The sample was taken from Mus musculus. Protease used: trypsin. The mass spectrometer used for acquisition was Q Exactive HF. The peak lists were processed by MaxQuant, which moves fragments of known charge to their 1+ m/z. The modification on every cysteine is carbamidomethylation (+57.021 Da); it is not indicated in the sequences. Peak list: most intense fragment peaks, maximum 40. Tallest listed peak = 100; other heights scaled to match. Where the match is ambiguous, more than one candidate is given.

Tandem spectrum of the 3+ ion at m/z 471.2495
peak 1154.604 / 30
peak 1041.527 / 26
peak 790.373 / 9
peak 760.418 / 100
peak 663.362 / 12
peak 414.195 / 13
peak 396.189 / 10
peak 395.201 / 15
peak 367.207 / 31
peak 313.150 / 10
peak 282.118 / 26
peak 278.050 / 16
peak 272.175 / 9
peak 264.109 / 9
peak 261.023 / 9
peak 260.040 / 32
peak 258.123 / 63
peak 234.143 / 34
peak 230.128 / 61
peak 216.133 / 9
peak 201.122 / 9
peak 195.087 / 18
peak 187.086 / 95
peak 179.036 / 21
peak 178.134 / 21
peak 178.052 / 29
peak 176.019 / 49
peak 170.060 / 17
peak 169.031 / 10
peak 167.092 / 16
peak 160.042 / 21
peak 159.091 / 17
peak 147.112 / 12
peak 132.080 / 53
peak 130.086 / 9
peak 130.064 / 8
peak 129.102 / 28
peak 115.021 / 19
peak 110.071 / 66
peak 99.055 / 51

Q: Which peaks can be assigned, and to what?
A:
| m/z | ion |
|---|---|
| 147.112 | y1 |
| 234.143 | y2 |
| 663.362 | y6 |
| 760.418 | y7 |
| 1041.527 | y10 |
| 1154.604 | y11 |
| 258.123 | b2 |
| 129.102 | y1-H2O |
| 130.086 | y1-NH3 |
| 216.133 | y2-H2O |
| 230.128 | a2 |
| 167.092 | internal GH-CO |
| 195.087 | internal GH |
| 201.122 | internal LS |
| 264.109 | internal SGH-H2O |
| 282.118 | internal SGH |
| 313.150 | internal PSQ |
| 395.201 | internal LSGH |
| 414.195 | internal PSQT |
| 110.071 | Imm-H |
| 159.091 | Imm-W |

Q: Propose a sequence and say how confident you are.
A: AWLSGHPSQTISK
Probability: 0.98